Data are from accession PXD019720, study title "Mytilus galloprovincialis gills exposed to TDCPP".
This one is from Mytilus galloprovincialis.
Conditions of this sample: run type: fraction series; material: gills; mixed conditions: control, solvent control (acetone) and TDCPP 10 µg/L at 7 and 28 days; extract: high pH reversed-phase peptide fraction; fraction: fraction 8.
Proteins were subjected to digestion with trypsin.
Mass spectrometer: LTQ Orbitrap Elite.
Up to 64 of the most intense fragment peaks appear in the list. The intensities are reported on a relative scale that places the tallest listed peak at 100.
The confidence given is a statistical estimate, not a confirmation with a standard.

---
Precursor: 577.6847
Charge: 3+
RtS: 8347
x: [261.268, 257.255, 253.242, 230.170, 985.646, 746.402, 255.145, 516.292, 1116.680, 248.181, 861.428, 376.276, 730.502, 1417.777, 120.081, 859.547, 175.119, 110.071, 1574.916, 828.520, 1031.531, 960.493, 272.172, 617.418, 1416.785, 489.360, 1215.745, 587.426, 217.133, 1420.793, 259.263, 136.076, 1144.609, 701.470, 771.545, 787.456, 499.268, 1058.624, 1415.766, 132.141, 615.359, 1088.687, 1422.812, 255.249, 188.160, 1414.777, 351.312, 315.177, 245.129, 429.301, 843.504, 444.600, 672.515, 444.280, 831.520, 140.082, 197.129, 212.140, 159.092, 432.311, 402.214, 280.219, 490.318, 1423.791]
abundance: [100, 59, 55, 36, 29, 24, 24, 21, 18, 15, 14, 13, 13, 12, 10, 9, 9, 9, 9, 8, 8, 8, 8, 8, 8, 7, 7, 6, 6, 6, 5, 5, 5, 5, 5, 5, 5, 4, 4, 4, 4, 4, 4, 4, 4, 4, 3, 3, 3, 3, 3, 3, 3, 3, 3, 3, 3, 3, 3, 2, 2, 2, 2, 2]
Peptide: [+229.1629]-K[+229.1629]LAVN[+0.9840]MVPFPR
Probability correct: 50%
Runners-up: [+229.1629]-K[+229.1629]IAVN[+0.9840]MVPFPR 50%
Mass alone cannot separate the I and L versions.
Precursor neutral mass: 1730.032 Da
Fragment assignments (top candidate):
- intact tag, 230.170
- b5, 985.646
- y6, 746.402
- y2-17, 255.145
- y4, 516.292
- b6, 1116.680
- y7, 861.428
- imm. F, 120.081
- y1, 175.119
- y9, 1031.531
- y8, 960.493
- y2, 272.172
- b7, 1215.745
- b1, 587.426
- y10, 1144.609
- b3, 771.545
- y4-17, 499.268
- y5, 615.359
- a6, 1088.687
- a2, 672.515
- y3-17, 402.214